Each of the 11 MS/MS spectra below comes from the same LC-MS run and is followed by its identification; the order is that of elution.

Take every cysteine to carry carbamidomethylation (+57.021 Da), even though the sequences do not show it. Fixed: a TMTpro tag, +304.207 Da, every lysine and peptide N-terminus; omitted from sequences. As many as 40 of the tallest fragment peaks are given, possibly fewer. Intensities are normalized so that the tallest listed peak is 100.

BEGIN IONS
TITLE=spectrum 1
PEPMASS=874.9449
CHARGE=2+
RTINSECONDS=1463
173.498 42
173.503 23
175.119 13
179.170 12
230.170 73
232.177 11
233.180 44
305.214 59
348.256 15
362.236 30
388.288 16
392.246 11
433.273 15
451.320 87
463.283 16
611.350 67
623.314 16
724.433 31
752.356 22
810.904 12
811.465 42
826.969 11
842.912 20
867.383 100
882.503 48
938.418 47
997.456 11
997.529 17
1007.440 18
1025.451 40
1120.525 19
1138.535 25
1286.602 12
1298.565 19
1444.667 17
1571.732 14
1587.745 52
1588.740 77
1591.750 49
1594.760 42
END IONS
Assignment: GTCEDASLCK
Conf.: 0.99
Fragment assignments:
* 867.383 = b5
* 451.320 = y1
* 611.350 = y2
* 305.214 = tag ion
* 882.503 = y5
* 938.418 = b6
* 811.465 = y4
* 1025.451 = b7
* 724.433 = y3
* 362.236 = b1
* 1138.535 = b8
* 752.356 = b4
* 1298.565 = b9
* 1120.525 = b8-H2O
* 1007.440 = b7-H2O
* 997.529 = y6
* 463.283 = b2
* 623.314 = b3
* 1286.602 = y8
* 997.456 = a7

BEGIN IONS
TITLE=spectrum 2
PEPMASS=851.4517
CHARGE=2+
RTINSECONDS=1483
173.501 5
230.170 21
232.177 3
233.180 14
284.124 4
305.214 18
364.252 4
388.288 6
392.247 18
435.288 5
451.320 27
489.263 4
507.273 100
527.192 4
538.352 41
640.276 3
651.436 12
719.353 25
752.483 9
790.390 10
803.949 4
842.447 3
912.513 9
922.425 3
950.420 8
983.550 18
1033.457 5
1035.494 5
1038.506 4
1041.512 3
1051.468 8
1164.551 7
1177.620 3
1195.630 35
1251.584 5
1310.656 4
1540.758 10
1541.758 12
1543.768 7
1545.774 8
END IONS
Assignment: SDPDACTISK
Conf.: 0.99
Fragment assignments:
* 507.273 = b2
* 538.352 = y2
* 1195.630 = y8
* 451.320 = y1
* 719.353 = b4
* 305.214 = tag ion
* 983.550 = y6
* 392.247 = b1
* 651.436 = y3
* 790.390 = b5
* 912.513 = y5
* 752.483 = y4
* 950.420 = b6
* 1051.468 = b7
* 1164.551 = b8
* 1251.584 = b9
* 1033.457 = b7-H2O
* 284.124 = internal-PDA
* 364.252 = a1
* 489.263 = b2-H2O
* 1310.656 = y9
* 842.447 = p-H2O^2
* 922.425 = a6
* 1177.620 = y8-H2O

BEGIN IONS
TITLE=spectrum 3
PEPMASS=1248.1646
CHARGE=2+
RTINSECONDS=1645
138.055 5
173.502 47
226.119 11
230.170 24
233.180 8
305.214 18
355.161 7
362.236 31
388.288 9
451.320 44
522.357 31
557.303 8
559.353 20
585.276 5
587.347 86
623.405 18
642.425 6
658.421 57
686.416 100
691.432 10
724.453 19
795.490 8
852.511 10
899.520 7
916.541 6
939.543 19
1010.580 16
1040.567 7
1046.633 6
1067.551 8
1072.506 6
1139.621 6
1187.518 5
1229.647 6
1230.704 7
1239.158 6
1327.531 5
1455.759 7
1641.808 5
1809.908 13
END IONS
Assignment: GPQVPAGESTQEASGATTAK
Conf.: 0.99
Fragment assignments:
* 686.416 = b4
* 587.347 = b3
* 658.421 = a4
* 451.320 = y1
* 362.236 = b1
* 522.357 = y2
* 559.353 = a3
* 724.453 = y4
* 939.543 = y7
* 305.214 = tag ion
* 623.405 = y3
* 1010.580 = y8
* 1809.908 = y16
* 226.119 = internal-PQ
* 852.511 = y6
* 1067.551 = y19^2
* 795.490 = y5
* 355.161 = internal-PAGE
* 1455.759 = y12
* 1040.567 = b8
* 1139.621 = y9
* 1239.158 = p-H2O^2

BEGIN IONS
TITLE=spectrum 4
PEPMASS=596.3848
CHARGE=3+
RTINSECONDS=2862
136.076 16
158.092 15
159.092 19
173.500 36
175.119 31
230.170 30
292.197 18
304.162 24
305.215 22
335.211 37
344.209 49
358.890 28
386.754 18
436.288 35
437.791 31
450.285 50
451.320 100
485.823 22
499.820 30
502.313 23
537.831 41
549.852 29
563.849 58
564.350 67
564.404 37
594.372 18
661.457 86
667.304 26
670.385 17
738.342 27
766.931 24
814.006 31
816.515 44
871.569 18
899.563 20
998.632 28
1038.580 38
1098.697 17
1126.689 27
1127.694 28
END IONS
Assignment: RPEIVVQPLK
Conf.: 0.99
Fragment assignments:
* 451.320 = y1
* 661.457 = y3
* 564.350 = b7^2+i
* 563.849 = b7^2
* 450.285 = b5^2
* 344.209 = b3^2
* 564.404 = y2
* 499.820 = b6^2
* 1127.694 = b7+i
* 998.632 = b6
* 1126.689 = b7
* 305.215 = tag ion
* 899.563 = b5
* 871.569 = a5
* 1098.697 = a7
* 670.385 = b3-NH3

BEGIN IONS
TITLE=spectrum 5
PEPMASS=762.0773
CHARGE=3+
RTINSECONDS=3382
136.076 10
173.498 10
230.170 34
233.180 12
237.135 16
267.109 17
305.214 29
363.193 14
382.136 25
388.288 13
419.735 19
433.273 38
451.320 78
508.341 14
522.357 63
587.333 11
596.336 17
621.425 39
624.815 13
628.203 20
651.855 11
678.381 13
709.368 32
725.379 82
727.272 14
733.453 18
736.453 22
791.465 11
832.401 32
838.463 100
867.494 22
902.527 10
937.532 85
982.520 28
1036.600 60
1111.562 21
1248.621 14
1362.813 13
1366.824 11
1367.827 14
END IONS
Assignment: QYELVVHEDMDVAK
Conf.: 0.99
Fragment assignments:
* 838.463 = b4
* 937.532 = b5
* 725.379 = b3
* 451.320 = y1
* 522.357 = y2
* 1036.600 = b6
* 621.425 = y3
* 433.273 = b1
* 832.401 = b11^2
* 709.368 = b9^2
* 305.214 = tag ion
* 982.520 = y6
* 382.136 = internal-HED
* 736.453 = y4
* 867.494 = y5
* 1111.562 = y7
* 596.336 = b2
* 267.109 = internal-HE
* 237.135 = internal-VH
* 1248.621 = y8
* 624.815 = y8^2
* 587.333 = b7^2
* 651.855 = b8^2
* 136.076 = imm Y

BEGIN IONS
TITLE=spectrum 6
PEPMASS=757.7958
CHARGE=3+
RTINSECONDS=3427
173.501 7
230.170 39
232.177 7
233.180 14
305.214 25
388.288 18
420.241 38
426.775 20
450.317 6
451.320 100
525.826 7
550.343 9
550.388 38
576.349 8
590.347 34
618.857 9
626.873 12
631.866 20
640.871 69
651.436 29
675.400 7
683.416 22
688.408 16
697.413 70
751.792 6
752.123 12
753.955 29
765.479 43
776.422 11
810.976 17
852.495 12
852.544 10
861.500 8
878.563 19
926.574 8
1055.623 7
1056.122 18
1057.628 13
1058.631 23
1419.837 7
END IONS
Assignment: DKPTETLLNTVK
Conf.: 0.99
Fragment assignments:
* 451.320 = y1
* 697.413 = b7^2
* 640.871 = b6^2
* 765.479 = y4
* 550.388 = y2
* 420.241 = b1
* 590.347 = b5^2
* 651.436 = y3
* 753.955 = b8^2
* 305.214 = tag ion
* 631.866 = b6-H2O^2
* 426.775 = b2^2
* 878.563 = y5
* 810.976 = b9^2
* 688.408 = b7-H2O^2
* 752.123 = p-NH3^3
* 852.495 = b10-H2O^2
* 852.544 = b2
* 926.574 = y11^2
* 861.500 = b10^2
* 1419.837 = y10
* 525.826 = b4^2
* 751.792 = p-H2O^3

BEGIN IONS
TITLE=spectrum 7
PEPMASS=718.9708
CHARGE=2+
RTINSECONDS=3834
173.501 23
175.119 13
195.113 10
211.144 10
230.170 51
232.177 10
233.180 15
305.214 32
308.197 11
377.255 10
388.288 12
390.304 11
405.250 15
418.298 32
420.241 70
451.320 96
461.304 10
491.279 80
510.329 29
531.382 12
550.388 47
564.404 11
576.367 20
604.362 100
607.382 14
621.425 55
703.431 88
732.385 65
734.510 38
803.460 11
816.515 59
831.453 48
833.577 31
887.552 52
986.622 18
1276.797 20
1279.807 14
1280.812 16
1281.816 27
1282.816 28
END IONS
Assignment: DAIVLAVK
Conf.: 0.99
Fragment assignments:
* 604.362 = b3
* 451.320 = y1
* 703.431 = b4
* 491.279 = b2
* 420.241 = b1
* 816.515 = b5
* 621.425 = y3
* 887.552 = b6
* 550.388 = y2
* 734.510 = y4
* 305.214 = tag ion
* 833.577 = y5
* 576.367 = a3
* 986.622 = b7

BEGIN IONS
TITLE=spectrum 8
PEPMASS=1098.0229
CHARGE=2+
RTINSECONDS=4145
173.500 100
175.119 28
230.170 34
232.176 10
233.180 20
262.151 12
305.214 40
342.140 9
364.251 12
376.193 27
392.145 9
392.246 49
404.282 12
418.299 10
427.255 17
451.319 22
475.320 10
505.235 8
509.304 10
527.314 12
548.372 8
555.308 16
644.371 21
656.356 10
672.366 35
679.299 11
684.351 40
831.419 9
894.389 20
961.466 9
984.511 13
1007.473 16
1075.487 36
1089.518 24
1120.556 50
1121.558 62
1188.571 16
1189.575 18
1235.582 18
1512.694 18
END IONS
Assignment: SYEFEDLLQSSSENSR
Conf.: 0.99
Fragment assignments:
* 1121.558 = y10+i
* 1120.556 = y10
* 392.246 = b1
* 305.214 = tag ion
* 684.351 = b3
* 1075.487 = b6
* 175.119 = y1
* 376.193 = y3
* 1089.518 = p-NH3^2
* 894.389 = y8
* 1235.582 = y11
* 1189.575 = b7+i
* 555.308 = b2
* 1188.571 = b7
* 1007.473 = y9
* 262.151 = y2
* 364.251 = a1
* 527.314 = a2
* 679.299 = y6
* 656.356 = a3
* 392.145 = internal-FED
* 831.419 = b4
* 505.235 = y4

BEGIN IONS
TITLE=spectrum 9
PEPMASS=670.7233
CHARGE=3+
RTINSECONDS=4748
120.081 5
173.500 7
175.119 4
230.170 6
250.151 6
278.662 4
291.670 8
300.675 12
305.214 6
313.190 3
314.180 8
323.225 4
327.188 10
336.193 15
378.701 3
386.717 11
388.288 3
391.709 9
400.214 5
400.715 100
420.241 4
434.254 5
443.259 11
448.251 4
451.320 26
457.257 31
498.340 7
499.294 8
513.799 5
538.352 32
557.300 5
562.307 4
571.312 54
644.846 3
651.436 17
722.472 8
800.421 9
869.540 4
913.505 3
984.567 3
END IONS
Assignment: GHTAEILDFALSK
Conf.: 0.99
Fragment assignments:
* 400.715 = b5^2
* 571.312 = b8^2
* 538.352 = y2
* 457.257 = b6^2
* 451.320 = y1
* 651.436 = y3
* 336.193 = b4^2
* 300.675 = b3^2
* 327.188 = b4-H2O^2
* 800.421 = b5
* 391.709 = b5-H2O^2
* 722.472 = y4
* 499.294 = b2
* 291.670 = b3-H2O^2
* 250.151 = b2^2
* 305.214 = tag ion
* 120.081 = imm F
* 513.799 = b7^2
* 448.251 = b6-H2O^2
* 562.307 = b8-H2O^2
* 869.540 = y5
* 644.846 = b9^2
* 984.567 = y6
* 913.505 = b6

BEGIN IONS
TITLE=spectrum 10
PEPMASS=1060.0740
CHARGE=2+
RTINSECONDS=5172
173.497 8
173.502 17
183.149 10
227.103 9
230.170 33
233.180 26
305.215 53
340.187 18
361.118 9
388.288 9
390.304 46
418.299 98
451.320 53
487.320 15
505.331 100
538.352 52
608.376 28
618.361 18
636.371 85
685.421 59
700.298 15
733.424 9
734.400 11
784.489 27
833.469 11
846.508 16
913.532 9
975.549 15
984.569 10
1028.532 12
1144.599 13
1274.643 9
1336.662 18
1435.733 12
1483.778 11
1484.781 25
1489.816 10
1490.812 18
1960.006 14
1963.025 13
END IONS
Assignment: LSMPIECAEVFSK
Conf.: 0.99
Fragment assignments:
* 505.331 = b2
* 418.299 = b1
* 636.371 = b3
* 685.421 = y3
* 305.215 = tag ion
* 451.320 = y1
* 538.352 = y2
* 390.304 = a1
* 608.376 = a3
* 784.489 = y4
* 618.361 = b3-H2O
* 340.187 = internal-PIE
* 846.508 = b5
* 487.320 = b2-H2O
* 975.549 = b6
* 700.298 = internal-PIECAE
* 1144.599 = y7
* 1483.778 = y10
* 984.569 = y6
* 361.118 = internal-ECA
* 733.424 = b4
* 913.532 = y5

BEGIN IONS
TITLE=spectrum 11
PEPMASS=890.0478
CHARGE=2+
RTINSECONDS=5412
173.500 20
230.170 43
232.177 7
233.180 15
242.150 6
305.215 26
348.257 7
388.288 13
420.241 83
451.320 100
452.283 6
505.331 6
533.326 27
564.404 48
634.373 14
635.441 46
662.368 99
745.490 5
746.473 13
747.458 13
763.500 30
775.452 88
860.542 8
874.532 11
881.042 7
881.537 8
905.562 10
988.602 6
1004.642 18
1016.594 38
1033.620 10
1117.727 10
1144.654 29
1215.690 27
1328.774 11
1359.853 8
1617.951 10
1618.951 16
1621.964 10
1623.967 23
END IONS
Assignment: DLELLQQALK
Conf.: 0.99
Fragment assignments:
* 451.320 = y1
* 662.368 = b3
* 775.452 = b4
* 420.241 = b1
* 564.404 = y2
* 635.441 = y3
* 1016.594 = b6
* 763.500 = y4
* 1144.654 = b7
* 1215.690 = b8
* 533.326 = b2
* 305.215 = tag ion
* 1004.642 = y6
* 634.373 = a3
* 747.458 = a4
* 746.473 = y4-NH3
* 874.532 = y5-NH3
* 1328.774 = b9
* 1117.727 = y7
* 881.537 = p-NH3^2
* 1359.853 = y9
* 881.042 = p-H2O^2
* 505.331 = a2
* 988.602 = a6
* 242.150 = internal-LQ
* 745.490 = y4-H2O

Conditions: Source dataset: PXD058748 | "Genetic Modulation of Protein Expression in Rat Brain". The specimen is from Rattus norvegicus. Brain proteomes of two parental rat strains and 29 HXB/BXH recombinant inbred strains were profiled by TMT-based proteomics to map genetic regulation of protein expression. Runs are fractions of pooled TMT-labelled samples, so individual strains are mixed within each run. Sample details: material: whole brain. Digestion: trypsin. The instrument in this experiment was Orbitrap Fusion; ions were fragmented by HCD.